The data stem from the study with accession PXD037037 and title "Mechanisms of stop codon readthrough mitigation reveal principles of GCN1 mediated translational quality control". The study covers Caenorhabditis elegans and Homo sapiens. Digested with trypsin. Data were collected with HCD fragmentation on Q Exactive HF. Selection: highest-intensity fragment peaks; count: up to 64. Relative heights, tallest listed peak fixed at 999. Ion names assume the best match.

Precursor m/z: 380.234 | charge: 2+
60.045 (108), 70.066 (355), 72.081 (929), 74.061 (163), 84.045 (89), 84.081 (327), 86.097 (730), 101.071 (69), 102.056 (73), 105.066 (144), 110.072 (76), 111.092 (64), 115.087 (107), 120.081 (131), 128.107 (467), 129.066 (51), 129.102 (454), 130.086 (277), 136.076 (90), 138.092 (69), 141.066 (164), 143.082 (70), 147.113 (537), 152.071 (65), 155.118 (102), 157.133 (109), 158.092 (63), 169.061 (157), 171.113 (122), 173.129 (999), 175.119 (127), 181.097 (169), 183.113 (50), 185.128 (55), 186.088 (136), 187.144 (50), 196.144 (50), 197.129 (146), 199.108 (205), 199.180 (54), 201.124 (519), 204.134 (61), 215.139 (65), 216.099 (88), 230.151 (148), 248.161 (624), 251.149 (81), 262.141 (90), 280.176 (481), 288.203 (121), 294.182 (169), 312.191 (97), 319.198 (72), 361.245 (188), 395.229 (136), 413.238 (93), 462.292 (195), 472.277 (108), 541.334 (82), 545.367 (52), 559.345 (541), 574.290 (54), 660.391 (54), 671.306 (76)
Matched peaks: y1 147.113, y2 248.161, y3 361.245, y4 462.292, y5 559.345, y5 2+ 280.176, y6 660.391, b2 201.124, y1-H2O 129.102, y1-NH3 130.086, y2-H2O 230.151, y5-H2O 541.334, b2-H2O 183.113, a2 173.129, int. TP-CO 171.113, int. TP-H2O 181.097, int. TL-CO 187.144, int. TL-H2O 197.129, int. TP 199.108, int. TL 215.139, int. PTL-H2O 294.182, int. PTL 312.191, int. TPTL 413.238, Imm-P 70.066, Imm-V 72.081, Imm-T 74.061, Imm-K-NH3 84.081, Imm-L/I 86.097
Proposed sequence: VTPTLTK
Est. probability: 0.99
Molecular formula: C34H62N8O11 | Matched intensity: 71% | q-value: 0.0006 | Source protein: MIF4G domain-containing protein (ifg-1, A0A486WX07) | Location: 306-312 | Organism: Caenorhabditis elegans